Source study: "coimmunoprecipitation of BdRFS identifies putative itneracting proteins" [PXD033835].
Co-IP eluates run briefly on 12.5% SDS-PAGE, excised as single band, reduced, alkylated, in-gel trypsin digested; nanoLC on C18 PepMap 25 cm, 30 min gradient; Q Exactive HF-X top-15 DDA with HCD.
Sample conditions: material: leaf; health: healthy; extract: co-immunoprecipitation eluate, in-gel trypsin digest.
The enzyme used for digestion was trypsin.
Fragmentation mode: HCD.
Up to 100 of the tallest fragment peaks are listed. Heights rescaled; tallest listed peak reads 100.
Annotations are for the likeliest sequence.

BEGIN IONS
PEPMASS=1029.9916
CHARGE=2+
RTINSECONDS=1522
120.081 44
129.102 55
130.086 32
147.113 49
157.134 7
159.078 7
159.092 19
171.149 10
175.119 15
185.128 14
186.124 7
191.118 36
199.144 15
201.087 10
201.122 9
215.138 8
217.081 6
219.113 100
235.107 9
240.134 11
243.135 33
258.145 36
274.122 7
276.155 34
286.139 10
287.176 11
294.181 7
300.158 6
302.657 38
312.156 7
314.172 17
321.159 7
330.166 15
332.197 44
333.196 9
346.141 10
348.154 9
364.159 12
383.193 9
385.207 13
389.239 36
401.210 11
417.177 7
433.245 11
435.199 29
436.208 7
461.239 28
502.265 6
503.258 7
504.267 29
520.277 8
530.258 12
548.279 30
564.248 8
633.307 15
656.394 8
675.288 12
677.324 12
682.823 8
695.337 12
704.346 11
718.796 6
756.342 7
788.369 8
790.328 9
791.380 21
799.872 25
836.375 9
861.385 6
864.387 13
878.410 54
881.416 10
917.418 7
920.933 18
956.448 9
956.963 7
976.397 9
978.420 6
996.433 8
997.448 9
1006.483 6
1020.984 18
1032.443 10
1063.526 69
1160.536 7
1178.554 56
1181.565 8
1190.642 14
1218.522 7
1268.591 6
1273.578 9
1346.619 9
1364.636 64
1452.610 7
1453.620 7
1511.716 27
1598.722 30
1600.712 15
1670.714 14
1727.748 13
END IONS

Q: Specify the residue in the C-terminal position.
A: The residue is lysine (K).

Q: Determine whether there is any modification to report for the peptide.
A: No.

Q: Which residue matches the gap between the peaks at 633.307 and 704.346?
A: With a residue mass of 71.037, alanine (A) matches the gap of 71.039.

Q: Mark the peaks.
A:
147.113  y1 +K
276.155  y2 +E
389.239  y3 +L
504.267  y4 +D
633.307  y5 +E
704.346  y6 +A
791.380  y7 +S
878.410  y8 +S
1063.526  y10 +GK
1178.554  y11 +D
1364.636  y12 +W
682.823  y12²⁺
1511.716  y13 +F
756.342  y13²⁺
1598.722  y14 +S
799.872  y14²⁺
1727.748  y15 +E
864.387  y15²⁺
920.933  y16²⁺ +L
956.448  y17²⁺ +A
219.113  b2 +FA
332.197  b3 +L
461.239  b4 +E
548.279  b5 +S
695.337  b6 +F
881.416  b7 +W
996.433  b8 +D
1181.565  b10 +GK
1268.591  b11 +S
1670.714  b15
129.102  y1-H2O
130.086  y1-NH3
258.145  y2-H2O
861.385  y8-NH3
1160.536  y11-H2O
1346.619  y12-H2O
530.258  b5-H2O
677.324  b6-H2O
978.420  b8-H2O
191.118  a2
433.245  a4
520.277  a5
1020.984  precursor-H2O²⁺
157.134  int AL-CO
159.078  int SA
185.128  int AL
186.124  int GK
201.087  int AE
215.138  int LE-CO
217.081  int ES
235.107  int SF
243.135  int LE
312.156  int LES-H2O
314.172  int ALE
330.166  int LES
120.081  imm. F
159.092  imm. W

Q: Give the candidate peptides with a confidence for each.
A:
#1 FALESFWDGKSSAEDLEK, probability 99%